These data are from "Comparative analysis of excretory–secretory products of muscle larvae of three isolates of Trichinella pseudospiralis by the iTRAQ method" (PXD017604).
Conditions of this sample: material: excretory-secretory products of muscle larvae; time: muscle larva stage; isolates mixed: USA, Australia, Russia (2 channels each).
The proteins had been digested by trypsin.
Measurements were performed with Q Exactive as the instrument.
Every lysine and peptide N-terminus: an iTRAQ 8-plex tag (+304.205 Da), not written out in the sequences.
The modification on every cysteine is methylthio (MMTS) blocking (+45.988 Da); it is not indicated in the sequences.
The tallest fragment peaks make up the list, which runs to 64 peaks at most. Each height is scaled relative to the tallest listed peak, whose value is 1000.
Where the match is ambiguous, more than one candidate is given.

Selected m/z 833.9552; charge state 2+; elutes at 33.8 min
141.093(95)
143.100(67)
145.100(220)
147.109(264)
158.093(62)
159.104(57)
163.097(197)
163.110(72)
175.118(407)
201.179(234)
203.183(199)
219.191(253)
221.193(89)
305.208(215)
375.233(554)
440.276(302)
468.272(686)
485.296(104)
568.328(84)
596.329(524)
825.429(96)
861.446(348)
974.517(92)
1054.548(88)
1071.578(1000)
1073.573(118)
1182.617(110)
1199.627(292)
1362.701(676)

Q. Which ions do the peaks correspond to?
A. 158.093 is y1-NH3+, 175.118 is y1+, 375.233 is y3+, 440.276 is a1+, 468.272 is b1+, 568.328 is a2+, 596.329 is b2+, 825.429 is prec-NH3++, 861.446 is y9+, 974.517 is y10+, 1054.548 is y11-NH3+, 1071.578 is y11+, 1182.617 is y12-NH3+, 1199.627 is y12+, 1362.701 is b11-NH3+

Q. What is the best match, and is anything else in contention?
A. YQPIGAVSGDSIR
P(correct): 99%
Runners-up: none found

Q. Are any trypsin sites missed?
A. No, none.